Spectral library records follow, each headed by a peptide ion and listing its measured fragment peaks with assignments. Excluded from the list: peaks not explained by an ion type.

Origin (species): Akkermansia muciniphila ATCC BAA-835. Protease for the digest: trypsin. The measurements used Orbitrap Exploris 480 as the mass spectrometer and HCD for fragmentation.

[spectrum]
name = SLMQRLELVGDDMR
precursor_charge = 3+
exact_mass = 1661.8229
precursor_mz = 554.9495
101.071|7 [Imm-Q]
102.055|6 [Imm-E]
104.053|100 [Imm-M]
173.128|89 [a2]
175.119|8 [y1]
201.123|26 [b2]
306.159|69 [y2]
421.186|14 [y3]
536.212|7 [y4]
593.234|70 [y5]
602.310|8 [y10^2+]
666.339|28 [y11^2+]
692.302|31 [y6]
729.411|6 [b6]
731.865|79 [y12^2+]
805.383|15 [y7]
830.458|5 [a7]
858.451|38 [b7]
934.431|6 [y8]
971.534|28 [b8]
1047.519|4 [y9]
Posterior probability: 99%

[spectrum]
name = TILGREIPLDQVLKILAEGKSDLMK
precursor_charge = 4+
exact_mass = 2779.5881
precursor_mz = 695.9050
101.071|9 [Imm-Q]
102.055|5 [Imm-E]
129.102|30 [y1-H2O]
130.086|7 [y1-NH3]
147.112|17 [y1]
187.144|100 [a2]
201.087|6 [int. AE]
215.139|32 [b2]
242.185|7 [int. LK]
244.092|7 [int. DQ]
278.152|6 [y2]
326.169|7 [int. PLD]
389.710|16 [y7^2+]
391.237|11 [y3]
440.767|10 [b8^2+]
454.229|10 [y8^2+]
456.254|8 [int. LGRE]
541.353|5 [b5]
553.299|4 [int. PLDQV]
593.294|15 [y5]
596.674|5 [y16^3+]
602.834|8 [y11^2+]
618.851|7 [b11^2+]
666.384|4 [int. PLDQVL]
666.715|16 [y18^3+]
666.882|13 [y12^2+]
670.388|15 [b6]
691.403|7 [precursor-H2O^4+]
691.656|6 [precursor-NH3^4+]
691.905|7 [precursor-NH3^4+ isotope]
723.423|28 [y13^2+]
755.481|9 [a7]
772.961|12 [y14^2+]
778.412|16 [y7]
783.472|61 [b7]
797.464|9 [b22^3+]
818.466|13 [y22^3+]
828.477|7 [y15-NH3^2+]
836.991|11 [y15^2+]
845.530|8 [b15^2+]
856.165|73 [y23^3+]
894.506|42 [y16^2+]
902.065|4 [b16^2+]
951.044|10 [y17^2+]
978.489|21 [y9]
993.609|9 [b9]
999.572|20 [y18^2+]
1091.572|19 [y10]
1108.634|17 [b10]
1204.659|13 [y11]
1236.697|7 [b11]
1332.742|5 [y12]
1335.757|5 [b12]
1448.849|5 [b13]
Posterior probability: 99%

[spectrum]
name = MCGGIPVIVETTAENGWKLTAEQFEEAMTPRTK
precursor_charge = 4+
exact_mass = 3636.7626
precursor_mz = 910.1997
101.071|8 [Imm-Q]
104.053|27 [Imm-M]
120.081|28 [Imm-F]
129.102|28 [y1-H2O]
169.133|56 [int. PV-CO]
185.165|13 [int. VI-CO]
197.128|82 [int. PV]
207.063|10 [a2]
213.160|10 [int. VI]
228.134|11 [int. GGI]
235.057|20 [b2]
292.078|8 [b3]
310.212|62 [int. IPV]
331.143|46 [int. CGGI]
349.100|100 [b4]
409.280|25 [int. PVIV]
434.189|100 [a5]
462.184|39 [b5]
501.315|35 [y4]
538.324|21 [int. PVIVE]
602.362|24 [y5]
639.372|11 [int. PVIVET]
733.403|23 [y6]
804.441|24 [y7]
876.449|8 [y15^2+]
877.446|8 [y32^4+]
923.450|11 [y24^3+]
933.482|21 [y8]
940.488|14 [y16^2+]
956.474|11 [y25^3+]
994.179|17 [y26^3+]
1059.544|58 [y28^3+]
1062.525|32 [y9]
1119.044|11 [y19^2+]
1183.584|15 [y20^2+]
1209.602|18 [y10]
1219.096|18 [y21^2+]
1269.631|26 [y22^2+]
1311.642|10 [y23-NH3^2+]
1320.153|27 [y23^2+]
1320.649|51 [y11-NH3]
1375.677|8 [y24-H2O^2+]
1376.161|15 [y24-NH3^2+]
1384.674|38 [y24^2+]
1434.205|40 [y25^2+]
1490.746|22 [y26^2+]
Posterior probability: 99%